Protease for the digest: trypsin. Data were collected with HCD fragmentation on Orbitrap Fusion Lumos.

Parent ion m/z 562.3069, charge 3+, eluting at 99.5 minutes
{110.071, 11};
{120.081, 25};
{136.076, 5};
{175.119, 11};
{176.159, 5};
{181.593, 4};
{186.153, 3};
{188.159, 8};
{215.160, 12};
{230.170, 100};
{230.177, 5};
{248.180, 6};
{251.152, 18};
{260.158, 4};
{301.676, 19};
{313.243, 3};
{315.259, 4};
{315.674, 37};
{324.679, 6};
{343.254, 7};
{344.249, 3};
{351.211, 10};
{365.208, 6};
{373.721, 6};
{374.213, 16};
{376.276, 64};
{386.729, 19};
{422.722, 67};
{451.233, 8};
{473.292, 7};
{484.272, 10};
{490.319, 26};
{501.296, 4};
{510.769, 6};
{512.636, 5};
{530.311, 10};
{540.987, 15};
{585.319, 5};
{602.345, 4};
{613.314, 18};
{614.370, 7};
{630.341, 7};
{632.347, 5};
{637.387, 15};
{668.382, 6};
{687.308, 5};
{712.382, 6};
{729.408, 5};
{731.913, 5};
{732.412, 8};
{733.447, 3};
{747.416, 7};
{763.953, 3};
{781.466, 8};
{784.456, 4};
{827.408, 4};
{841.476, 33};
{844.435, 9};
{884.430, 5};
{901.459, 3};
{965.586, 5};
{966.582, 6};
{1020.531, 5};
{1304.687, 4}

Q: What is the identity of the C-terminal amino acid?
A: Lysine (K).

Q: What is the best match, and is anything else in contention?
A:
  (tmt)-RDEVN(deam)GFFNK(tmt): almost certain, 99%

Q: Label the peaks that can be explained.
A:
Imm-F: 120.081
tag ion: 230.170
b2++: 251.152
b3++: 315.674
b4++: 365.208
y1: 376.276
b5++: 422.722
b6++: 451.233
y2-NH3: 473.292
b2-NH3: 484.272
y2: 490.319
b2: 501.296
a3: 602.345
b3-NH3: 613.314
b3: 630.341
y3: 637.387
b4-NH3: 712.382
b4: 729.408
y4: 784.456
b5-NH3: 827.408
y5: 841.476
b5: 844.435
b6-NH3: 884.430
b6: 901.459

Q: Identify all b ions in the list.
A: b2, b3, b4, b5 and b6.

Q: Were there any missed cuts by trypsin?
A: 1, after R1.

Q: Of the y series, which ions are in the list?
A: y1, y2, y3, y4 and y5.

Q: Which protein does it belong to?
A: Thromboxane-A synthase (TBXAS1, P47787), residues 248 to 257; it is shared, with other genes numbering 1.